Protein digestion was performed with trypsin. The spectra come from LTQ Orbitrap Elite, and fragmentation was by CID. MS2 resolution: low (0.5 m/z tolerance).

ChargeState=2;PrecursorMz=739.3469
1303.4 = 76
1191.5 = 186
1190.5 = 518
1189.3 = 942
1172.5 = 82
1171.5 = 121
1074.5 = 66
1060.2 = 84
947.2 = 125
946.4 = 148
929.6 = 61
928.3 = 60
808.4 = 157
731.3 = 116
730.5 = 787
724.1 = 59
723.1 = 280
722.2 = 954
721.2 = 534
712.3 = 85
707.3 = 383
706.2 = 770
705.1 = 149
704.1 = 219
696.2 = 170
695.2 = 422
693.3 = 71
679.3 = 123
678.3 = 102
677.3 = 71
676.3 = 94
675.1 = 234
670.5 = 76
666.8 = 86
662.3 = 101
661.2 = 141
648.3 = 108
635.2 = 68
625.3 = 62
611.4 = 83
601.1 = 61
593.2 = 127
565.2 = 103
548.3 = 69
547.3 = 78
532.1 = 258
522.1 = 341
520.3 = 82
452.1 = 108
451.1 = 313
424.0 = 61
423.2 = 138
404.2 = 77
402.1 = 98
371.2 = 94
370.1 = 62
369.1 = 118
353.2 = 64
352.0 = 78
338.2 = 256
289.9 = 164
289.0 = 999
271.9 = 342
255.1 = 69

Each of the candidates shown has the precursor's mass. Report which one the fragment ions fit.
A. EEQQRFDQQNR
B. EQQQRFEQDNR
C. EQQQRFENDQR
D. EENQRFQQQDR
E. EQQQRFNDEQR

Which one? B, EQQQRFEQDNR. Matched b and y ions stand at 5 for A, 12 for B, 9 for C, 4 for D and 6 for E.

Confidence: almost certain, 99%
Explained peaks: 289.0 y2+; 369.1 b3-NH3+; 404.2 y3+; 532.1 y4+; 661.2 y5+; 670.5 b5+; 675.1 y10++; 730.5 parent-H2O++; 808.4 y6+; 928.3 b7-H2O+; 946.4 b7+; 1171.5 b9-H2O+; 1172.5 b9-H2O+ 13C; 1189.3 b9+; 1190.5 b9+ 13C; 1303.4 b10+